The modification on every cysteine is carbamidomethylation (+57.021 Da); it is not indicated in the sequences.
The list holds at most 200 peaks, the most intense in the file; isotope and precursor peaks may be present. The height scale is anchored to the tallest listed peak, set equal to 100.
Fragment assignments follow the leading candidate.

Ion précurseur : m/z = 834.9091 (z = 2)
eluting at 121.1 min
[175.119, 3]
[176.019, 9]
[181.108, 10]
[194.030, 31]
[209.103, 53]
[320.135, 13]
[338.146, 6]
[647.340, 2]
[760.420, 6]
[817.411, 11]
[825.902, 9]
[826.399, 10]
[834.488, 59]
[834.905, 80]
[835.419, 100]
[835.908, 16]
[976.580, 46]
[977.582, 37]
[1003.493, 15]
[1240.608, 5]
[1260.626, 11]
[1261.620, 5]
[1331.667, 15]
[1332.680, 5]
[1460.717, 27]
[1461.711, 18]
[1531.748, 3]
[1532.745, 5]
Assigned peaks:
ion	m/z
y1	175.12
y8	817.41
y9	1003.49
y12	1260.63
y13	1331.67
y14	1460.72
y15	1531.75
b2	209.10
b3	338.15
b3-H2O	320.14
a2	181.11
precursor-H2O(2+)	825.90
precursor-NH3(2+)	826.40
precursor(2+)	834.91
y12 13C	1261.62
y13 13C	1332.68
y14 13C	1461.71
y15 13C	1532.75
Likeliest peptide: HAEAGSLWANAGEISR, 0.90
PTMs: none
Molecular formula: C71H109N23O24
Monoisotopic mass: 1667.8016 Da
Error: +1.2 ppm
Backbone bonds with an ion: 7 of 15
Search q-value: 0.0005
Measured neutral mass: 1667.804 Da
Order taken from the database: G5-L7, A9-S15

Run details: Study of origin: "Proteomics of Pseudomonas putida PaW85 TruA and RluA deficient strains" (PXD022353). Organism: Pseudomonas putida KT2440. Experimental condition: strain: PaW85 (KT2440 isogenic); material: whole cells; genotype: truA deletion; medium: M9 glucose + casamino acids; time: mid-log phase. Proteolysis: trypsin. Measured on LTQ Orbitrap XL.